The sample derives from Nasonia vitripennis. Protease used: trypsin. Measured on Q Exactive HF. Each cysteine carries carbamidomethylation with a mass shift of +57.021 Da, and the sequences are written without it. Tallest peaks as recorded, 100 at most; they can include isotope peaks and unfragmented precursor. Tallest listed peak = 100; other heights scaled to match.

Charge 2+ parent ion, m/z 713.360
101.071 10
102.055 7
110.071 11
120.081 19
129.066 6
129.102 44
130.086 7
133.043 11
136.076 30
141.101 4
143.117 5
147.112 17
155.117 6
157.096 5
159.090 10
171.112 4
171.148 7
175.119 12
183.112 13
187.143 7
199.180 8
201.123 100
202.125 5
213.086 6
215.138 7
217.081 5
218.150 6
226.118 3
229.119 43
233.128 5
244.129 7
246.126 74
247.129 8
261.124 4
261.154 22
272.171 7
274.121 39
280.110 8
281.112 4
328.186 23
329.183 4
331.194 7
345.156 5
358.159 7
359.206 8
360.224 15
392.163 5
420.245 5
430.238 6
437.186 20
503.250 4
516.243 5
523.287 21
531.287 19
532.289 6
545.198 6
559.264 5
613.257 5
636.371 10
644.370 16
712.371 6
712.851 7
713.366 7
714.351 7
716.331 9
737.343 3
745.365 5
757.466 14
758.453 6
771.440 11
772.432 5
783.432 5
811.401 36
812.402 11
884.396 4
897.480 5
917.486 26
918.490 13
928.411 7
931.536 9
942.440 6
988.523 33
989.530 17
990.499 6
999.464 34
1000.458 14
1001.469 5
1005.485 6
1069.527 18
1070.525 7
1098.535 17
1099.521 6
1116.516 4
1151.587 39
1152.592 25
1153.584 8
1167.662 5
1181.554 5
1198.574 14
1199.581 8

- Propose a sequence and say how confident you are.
  LDVVGMPMYTATK
Confidence: 98%

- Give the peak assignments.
  y1-H2O+ 129.102, y1-NH3+ 130.086, Imm-Y 136.076, y1+ 147.112, a2+ 201.123, a2+ iso1 202.125, b2+ 229.119, b3+ 328.186, internal PMY 392.163, y4+ 420.245, y7+ 811.401, y7+ iso1 812.402, y8+ 942.440, y9+ 999.464, y9+ iso1 1000.458, y9+ iso2 1001.469, y10+ 1098.535
Further peaks fit a co-eluting peptide: CLYACLLTASPR/2 at m/z 712.85, with y1+ 175.119, y2+ 272.171, b2+ 274.121, y3+ 359.206, y4+ 430.238, b3+ 437.186, y5+ 531.287, y6+ 644.370, y8+ 917.486, y9+ 988.523, y10+ 1151.587